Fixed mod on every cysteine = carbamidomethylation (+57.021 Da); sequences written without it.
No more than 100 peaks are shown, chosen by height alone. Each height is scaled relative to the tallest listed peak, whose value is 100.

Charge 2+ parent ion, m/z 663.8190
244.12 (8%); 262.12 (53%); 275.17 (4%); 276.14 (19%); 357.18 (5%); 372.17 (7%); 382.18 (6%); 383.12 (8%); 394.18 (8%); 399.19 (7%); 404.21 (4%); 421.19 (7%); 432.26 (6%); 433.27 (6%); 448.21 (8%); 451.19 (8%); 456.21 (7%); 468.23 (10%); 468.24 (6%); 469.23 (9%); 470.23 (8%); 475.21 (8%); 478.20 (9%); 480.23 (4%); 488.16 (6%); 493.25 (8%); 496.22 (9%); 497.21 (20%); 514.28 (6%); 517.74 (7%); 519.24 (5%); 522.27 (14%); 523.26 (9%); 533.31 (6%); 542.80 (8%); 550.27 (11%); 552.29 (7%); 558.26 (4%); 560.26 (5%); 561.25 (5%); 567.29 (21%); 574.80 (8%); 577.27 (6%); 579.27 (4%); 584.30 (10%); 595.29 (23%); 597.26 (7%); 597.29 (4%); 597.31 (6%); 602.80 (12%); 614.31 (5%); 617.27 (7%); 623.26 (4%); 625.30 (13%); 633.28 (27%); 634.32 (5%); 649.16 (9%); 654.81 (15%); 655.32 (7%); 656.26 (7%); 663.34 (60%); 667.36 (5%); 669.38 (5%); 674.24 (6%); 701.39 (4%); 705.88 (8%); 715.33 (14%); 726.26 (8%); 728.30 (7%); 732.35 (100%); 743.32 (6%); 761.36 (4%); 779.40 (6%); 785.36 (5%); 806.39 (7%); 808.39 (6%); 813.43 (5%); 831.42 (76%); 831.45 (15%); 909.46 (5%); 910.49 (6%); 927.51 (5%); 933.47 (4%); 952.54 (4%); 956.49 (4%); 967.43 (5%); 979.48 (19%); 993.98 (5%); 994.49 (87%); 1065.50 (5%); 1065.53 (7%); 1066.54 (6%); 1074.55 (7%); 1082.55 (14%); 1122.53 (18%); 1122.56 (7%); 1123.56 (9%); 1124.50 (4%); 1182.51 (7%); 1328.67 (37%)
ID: GFGAYVVNEDQK
Conf.: confident, 99%
Modifications: none
Elemental formula: C59H87N15O20
Precursor error: -1.3 ppm
Intensity explained: 44%
Residues whose order the peaks leave open: G1-F2, E9-D10, Q11-K12
What each peak is:
b3 262.12
y2 275.17
internal FGA 276.14
b5-H2O 478.20
b5 496.22
y4 519.24
a6 567.29
b6-H2O 577.27
b6 595.29
y5 633.28
precursor-H2O++ 654.81
precursor-H2O++ M+1 655.32
y6-NH3 715.33
y6 732.35
b8 808.39
y7 831.42
y8 994.49
y9 1065.53
y9 M+1 1066.54
y10 1122.53

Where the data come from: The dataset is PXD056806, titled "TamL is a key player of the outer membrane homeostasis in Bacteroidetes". Sample: Flavobacterium johnsoniae. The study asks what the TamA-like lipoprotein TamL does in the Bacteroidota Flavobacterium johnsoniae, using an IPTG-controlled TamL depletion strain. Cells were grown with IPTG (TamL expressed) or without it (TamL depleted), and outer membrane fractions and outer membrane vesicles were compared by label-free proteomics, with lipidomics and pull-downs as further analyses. Conditions of this sample: medium: CYE medium. The peptides result from digestion with trypsin. The instrument in this experiment was timsTOF Pro.